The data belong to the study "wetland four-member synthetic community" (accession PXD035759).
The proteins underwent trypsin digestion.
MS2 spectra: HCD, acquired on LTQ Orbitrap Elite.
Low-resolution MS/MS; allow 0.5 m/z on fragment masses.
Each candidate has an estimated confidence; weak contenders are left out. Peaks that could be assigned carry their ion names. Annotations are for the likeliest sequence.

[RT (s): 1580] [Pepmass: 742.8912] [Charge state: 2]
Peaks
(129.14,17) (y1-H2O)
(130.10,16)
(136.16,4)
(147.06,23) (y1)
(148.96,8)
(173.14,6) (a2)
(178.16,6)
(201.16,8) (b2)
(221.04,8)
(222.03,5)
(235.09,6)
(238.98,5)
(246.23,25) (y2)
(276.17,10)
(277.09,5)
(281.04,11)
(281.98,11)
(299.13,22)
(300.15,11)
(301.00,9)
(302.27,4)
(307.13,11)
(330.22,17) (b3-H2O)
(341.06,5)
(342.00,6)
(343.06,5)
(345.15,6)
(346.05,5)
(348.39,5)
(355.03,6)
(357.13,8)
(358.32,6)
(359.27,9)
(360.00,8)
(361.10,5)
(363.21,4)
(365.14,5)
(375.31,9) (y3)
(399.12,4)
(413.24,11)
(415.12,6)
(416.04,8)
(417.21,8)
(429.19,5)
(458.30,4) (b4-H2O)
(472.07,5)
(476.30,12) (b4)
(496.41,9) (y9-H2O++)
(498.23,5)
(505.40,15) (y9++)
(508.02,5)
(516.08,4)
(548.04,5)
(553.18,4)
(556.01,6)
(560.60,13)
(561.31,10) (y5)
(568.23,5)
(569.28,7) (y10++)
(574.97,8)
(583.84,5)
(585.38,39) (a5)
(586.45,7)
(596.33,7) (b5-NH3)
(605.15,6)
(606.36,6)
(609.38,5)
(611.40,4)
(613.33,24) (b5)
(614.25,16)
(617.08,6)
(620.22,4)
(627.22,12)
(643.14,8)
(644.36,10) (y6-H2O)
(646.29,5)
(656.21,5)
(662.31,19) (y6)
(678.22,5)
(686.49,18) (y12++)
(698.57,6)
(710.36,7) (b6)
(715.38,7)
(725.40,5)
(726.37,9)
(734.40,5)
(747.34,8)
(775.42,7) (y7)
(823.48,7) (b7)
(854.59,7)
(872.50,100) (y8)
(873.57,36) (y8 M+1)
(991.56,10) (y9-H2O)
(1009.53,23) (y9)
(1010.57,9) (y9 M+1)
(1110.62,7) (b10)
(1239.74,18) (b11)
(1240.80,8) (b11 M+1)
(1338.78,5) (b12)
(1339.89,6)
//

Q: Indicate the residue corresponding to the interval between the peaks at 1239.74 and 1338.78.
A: The gap equals 99.04 and corresponds to valine (V), which has a residue mass of 99.07.

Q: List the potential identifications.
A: LSFQHPITGEEVK, very strong